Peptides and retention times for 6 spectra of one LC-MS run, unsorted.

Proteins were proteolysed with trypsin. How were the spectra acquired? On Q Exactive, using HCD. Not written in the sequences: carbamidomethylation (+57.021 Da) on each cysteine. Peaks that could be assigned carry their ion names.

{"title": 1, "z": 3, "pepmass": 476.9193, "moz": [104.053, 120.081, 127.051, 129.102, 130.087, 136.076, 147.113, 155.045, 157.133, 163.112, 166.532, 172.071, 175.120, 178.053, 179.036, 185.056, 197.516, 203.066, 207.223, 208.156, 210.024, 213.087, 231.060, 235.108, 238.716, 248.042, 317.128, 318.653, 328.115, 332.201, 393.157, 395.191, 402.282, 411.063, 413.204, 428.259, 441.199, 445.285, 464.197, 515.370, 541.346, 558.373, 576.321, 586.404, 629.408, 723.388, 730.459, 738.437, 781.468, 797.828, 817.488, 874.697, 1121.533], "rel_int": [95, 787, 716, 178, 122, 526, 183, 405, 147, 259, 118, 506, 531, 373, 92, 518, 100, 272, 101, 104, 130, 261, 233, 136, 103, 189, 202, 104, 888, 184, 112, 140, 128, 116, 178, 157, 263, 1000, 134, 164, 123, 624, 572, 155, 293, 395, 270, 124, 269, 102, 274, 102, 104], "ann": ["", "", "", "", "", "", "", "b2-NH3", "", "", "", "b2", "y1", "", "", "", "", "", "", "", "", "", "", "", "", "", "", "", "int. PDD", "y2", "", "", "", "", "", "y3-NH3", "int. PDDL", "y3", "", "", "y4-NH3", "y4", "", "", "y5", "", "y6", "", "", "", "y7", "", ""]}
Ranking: {"GNPDDLSTAILR(+0.98)R": "90%"}
Recorded at 46.0 min

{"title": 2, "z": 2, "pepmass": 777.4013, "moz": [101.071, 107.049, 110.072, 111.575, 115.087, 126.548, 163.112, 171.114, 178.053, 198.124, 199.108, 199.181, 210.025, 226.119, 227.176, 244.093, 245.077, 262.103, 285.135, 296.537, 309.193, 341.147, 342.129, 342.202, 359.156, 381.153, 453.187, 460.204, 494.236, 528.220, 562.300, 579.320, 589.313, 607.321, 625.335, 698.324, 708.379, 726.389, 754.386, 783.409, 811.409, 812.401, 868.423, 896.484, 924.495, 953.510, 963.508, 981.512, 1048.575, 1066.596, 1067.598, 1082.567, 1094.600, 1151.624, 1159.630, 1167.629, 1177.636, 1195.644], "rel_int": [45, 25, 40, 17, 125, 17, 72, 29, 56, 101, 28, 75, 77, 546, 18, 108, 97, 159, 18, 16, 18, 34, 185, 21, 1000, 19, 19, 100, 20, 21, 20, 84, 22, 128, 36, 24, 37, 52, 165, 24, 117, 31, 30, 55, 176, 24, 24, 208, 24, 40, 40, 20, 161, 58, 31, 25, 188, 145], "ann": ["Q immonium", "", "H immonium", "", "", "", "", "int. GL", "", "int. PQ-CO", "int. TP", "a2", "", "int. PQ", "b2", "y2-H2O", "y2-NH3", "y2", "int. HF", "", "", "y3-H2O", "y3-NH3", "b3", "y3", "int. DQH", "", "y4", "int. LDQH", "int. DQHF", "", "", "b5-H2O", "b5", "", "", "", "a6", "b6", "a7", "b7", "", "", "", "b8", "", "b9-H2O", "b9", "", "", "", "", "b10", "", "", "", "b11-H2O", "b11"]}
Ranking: {"LLDQHFGLGLTPQD": "99%"}
Recorded at 54.0 min

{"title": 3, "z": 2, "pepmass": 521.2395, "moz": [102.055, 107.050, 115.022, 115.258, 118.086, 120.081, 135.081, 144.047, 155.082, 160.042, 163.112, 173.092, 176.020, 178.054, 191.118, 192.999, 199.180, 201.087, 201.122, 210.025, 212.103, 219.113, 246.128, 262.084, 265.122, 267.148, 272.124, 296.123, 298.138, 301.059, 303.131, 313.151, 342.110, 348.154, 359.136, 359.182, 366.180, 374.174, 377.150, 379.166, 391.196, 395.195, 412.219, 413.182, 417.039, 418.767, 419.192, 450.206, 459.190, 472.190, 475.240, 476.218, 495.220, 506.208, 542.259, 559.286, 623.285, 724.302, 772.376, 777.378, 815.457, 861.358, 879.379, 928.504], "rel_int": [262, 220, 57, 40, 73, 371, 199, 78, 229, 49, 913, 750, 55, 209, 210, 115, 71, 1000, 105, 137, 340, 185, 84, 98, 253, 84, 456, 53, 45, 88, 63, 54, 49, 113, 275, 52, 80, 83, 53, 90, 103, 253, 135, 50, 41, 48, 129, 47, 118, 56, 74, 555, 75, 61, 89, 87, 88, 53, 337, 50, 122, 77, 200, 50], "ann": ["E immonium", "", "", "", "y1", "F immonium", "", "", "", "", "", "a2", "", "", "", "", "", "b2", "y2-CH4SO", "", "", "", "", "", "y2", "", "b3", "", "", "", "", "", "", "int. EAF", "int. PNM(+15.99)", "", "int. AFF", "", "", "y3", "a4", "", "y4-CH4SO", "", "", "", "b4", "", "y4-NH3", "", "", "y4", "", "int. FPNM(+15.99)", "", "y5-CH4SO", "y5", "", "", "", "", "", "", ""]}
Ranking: {"AEAFFPNM(+15.99)V": "99%"}
Recorded at 54.3 min

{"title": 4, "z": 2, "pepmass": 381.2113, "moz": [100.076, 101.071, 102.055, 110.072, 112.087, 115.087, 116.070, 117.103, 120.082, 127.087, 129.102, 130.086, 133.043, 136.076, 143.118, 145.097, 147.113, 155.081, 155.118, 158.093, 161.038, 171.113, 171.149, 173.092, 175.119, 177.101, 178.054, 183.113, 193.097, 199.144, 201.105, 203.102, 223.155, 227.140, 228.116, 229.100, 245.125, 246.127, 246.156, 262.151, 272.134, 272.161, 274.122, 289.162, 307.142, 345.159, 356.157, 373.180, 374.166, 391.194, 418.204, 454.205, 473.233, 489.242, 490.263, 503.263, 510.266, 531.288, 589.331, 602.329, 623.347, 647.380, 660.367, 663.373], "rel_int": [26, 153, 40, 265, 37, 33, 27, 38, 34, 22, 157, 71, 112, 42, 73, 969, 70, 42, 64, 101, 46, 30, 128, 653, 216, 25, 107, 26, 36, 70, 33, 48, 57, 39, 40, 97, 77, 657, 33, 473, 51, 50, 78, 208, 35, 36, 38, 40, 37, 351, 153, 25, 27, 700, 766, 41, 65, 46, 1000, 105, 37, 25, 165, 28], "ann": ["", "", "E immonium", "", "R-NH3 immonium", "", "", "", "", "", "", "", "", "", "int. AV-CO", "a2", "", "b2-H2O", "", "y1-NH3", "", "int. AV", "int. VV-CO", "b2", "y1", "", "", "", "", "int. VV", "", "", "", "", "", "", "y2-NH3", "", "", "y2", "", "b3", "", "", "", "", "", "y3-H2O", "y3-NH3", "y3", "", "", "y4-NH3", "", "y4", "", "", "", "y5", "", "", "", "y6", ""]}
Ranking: {"TAVVESR": "99%"}
Recorded at 25.1 min

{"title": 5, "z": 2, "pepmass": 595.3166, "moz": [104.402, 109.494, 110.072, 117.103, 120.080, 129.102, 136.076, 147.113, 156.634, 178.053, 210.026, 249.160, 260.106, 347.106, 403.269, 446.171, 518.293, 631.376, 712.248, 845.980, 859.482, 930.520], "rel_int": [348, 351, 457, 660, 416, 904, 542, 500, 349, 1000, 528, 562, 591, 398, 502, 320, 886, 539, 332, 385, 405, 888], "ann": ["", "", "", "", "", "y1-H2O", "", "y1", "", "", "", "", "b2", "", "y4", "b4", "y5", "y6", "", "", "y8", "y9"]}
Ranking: {"VCADLIN(+0.98)GAKK": "98%"}
Recorded at 31.2 min

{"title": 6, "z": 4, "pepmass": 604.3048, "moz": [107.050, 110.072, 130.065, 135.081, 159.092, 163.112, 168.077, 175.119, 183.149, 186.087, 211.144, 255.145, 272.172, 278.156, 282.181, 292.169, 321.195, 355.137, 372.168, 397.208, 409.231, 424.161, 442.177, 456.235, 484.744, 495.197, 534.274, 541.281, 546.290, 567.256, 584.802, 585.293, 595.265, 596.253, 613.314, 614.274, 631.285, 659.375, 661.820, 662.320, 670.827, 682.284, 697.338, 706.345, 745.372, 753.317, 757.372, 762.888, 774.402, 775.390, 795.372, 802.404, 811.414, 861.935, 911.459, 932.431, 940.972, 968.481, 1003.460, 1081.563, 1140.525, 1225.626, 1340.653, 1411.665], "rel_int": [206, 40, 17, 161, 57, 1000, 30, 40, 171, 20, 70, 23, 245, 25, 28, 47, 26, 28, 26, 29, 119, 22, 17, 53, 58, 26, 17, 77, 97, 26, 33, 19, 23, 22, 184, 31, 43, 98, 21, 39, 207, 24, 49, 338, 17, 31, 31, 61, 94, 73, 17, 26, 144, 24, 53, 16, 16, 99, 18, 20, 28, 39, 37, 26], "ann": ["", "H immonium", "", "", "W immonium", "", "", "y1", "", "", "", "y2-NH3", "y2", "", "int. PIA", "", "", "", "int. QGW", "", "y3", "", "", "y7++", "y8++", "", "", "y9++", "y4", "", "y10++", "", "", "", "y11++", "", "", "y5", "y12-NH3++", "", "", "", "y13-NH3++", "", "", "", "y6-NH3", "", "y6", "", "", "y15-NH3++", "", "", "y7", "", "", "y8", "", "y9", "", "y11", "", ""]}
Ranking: {"YQGWSATPIANGSLGHDIHHPR": "90%"}
Recorded at 46.9 min